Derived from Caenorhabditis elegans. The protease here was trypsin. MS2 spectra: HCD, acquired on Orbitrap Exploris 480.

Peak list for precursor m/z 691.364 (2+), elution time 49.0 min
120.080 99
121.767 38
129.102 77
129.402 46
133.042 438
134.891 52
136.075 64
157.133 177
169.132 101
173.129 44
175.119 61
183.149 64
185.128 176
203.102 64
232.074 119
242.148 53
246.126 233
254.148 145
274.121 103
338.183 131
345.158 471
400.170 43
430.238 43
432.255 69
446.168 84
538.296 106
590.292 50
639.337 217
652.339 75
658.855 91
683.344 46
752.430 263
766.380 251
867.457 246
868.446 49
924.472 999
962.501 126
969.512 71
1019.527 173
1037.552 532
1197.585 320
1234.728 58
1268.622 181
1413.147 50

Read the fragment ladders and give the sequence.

For the precursor at m/z 691.364 in charge state 2+, the neutral mass is 1380.713 Da.

y ladder, read from the C-terminal end, beginning with water plus a proton (19.018):
y1 175.119: +156.101 = R
y2 338.183: +163.064 = Y
y4 538.296: +200.113 = tentatively L/I + S, or T + V, order unknown
y5 639.337: +101.041 = T
y6 752.430: +113.093 = L/I
y7 867.457: +115.027 = D
y8 924.472: +57.015 = G
y9 1037.552: +113.080 = L/I
y10 1197.585: +160.033 = C(+57.02)
y11 1268.622: +71.037 = A
Mass difference, last y ion to MH+: 113.10 = L/I

b series (read from the N-terminus; start 1.007, a proton):
b2 185.128: +184.121 = tentatively A + L/I, order unknown
b3 345.158: +160.030 = C(+57.02)

From these steps alone: LAC[Carbamidomethyl]LGDLT<200.113>YR. L is written for L/I.

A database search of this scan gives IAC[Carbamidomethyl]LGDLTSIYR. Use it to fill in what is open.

The gap of 200.113 is SI, calculated 200.116.
Peptide mass: 1380.707 Da (calculated).

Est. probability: 0.99
Interpreted peaks:
immonium C(cam): 133.042
immonium Y: 136.075
a2: 157.133
y1: 175.119
b2: 185.128
int(AC[Carbamidomethyl]): 232.074
int(C[Carbamidomethyl]L-CO): 246.126
int(C[Carbamidomethyl]L): 274.121
y2: 338.183
b3: 345.158
int(C[Carbamidomethyl]LGD): 446.168
y4: 538.296
y10-H2O++: 590.292
y5: 639.337
y6: 752.430
y7: 867.457
y8: 924.472
y9: 1037.552
y10: 1197.585
y11: 1268.622